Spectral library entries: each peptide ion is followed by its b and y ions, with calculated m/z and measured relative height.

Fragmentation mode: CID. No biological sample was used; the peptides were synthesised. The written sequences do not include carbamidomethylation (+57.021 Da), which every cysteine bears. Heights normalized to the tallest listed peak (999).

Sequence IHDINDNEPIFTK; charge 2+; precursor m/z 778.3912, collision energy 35
248.160	23	y2
251.150	222	b2
366.177	261	b3
367.708	2	y6++
395.229	112	y3
476.212	5	b8++
479.261	91	b4
482.243	2	y8++
508.313	23	y4
524.738	9	b9++
539.264	3	y9++
581.280	3	b10++
593.304	64	b5
605.366	410	y5
653.320	8	y11++
654.815	15	b11++
705.338	36	b12++
708.331	186	b6
721.849	694	y12++
734.408	66	y6
822.374	51	b7
848.451	265	y7
951.417	323	b8
963.478	129	y8
1048.469	22	b9
1077.521	456	y9
1161.553	168	b10
1190.605	260	y10
1305.632	999	y11
1308.622	149	b11
1409.670	49	b12
1442.691	1	y12

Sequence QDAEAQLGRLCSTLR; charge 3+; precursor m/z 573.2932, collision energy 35
175.119	31	y1
195.129	17	y3++
244.093	70	b2
288.203	44	y2
315.130	38	b3
375.202	16	y6++
389.251	28	y3
444.173	59	b4
453.253	122	y7++
481.764	999	y8++
485.241	48	b9++
515.210	102	b5
538.306	692	y9++
602.335	530	y10++
621.798	8	b11++
636.313	207	y5
637.854	880	y11++
643.268	42	b6
665.314	7	b12++
702.375	187	y12++
715.838	230	b13++
737.893	498	y13++
749.397	105	y6
772.380	42	b14++
795.407	88	y14++
813.374	11	b8
905.499	5	y7
962.520	4	y8
969.475	8	b9

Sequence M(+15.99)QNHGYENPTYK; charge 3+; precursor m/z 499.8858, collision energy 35
147.113	26	y1
206.116	1	y3++
254.642	275	y4++
264.105	100	b4++
276.101	121	b2
292.616	108	b5++
310.176	149	y2
311.663	137	y5++
374.148	169	b6++
376.185	55	y6++
390.144	33	b3
411.224	106	y3
438.669	360	b7++
457.716	762	y7++
486.227	137	y8++
495.690	1	b8++
508.277	762	y4
527.203	154	b4
554.757	145	y9++
584.225	74	b5
594.741	164	b10++
611.778	999	y10++
622.320	677	y5
675.807	253	y11++
676.272	253	b11++
747.288	116	b6
751.362	501	y6
876.331	95	b7
914.425	113	y7
971.447	132	y8
990.373	62	b8
1108.506	5	y9
1188.474	5	b10

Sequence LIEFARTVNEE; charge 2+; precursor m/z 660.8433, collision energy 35
227.175	166	b2
277.103	75	y2
356.218	162	b3
374.185	46	y6++
391.146	397	y3
409.704	8	y7++
416.240	6	b7++
465.774	15	b8++
483.238	2	y8++
490.214	59	y4
503.286	74	b4
522.795	67	b9++
547.759	171	y9++
574.324	197	b5
587.317	759	b10++
591.262	190	y5
604.301	51	y10++
730.425	289	b6
747.363	248	y6
818.400	323	y7
831.472	146	b7
930.541	999	b8
965.469	403	y8
1044.584	403	b9
1094.511	706	y9
1173.626	105	b10
1207.595	10	y10

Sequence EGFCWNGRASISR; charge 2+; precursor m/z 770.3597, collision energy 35
262.151	40	y2
334.140	12	b3
345.206	8	y6++
375.235	46	y3
430.738	11	y8++
462.267	75	y4
494.170	19	b4
504.211	1	b8++
523.778	47	y9++
533.304	151	y5
583.246	20	b10++
603.793	41	y10++
639.788	37	b11++
677.328	75	y11++
680.250	20	b5
683.304	25	b12++
689.405	32	y6
705.838	999	y12++
746.427	85	y7
794.293	36	b6
851.314	6	b7
860.470	13	y8
1007.415	73	b8
1046.549	16	y9
1078.452	22	b9
1165.484	35	b10
1206.580	7	y10
1278.568	43	b11
1353.648	1	y11
1365.600	130	b12

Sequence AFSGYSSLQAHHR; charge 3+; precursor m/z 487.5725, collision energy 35
175.119	6	y1
219.113	102	b2
225.122	1	y3++
306.145	17	b3
312.178	4	y2
324.670	2	y5++
363.166	5	b4
424.728	5	y7++
449.237	4	y3
468.244	89	y8++
520.274	5	y4
526.230	8	b5
549.776	45	y9++
575.270	1	b11++
578.286	58	y10++
613.262	67	b6
621.802	999	y11++
643.799	5	b12++
648.332	3	y5
695.337	22	y12++
700.294	7	b7
761.417	3	y6
813.378	1	b8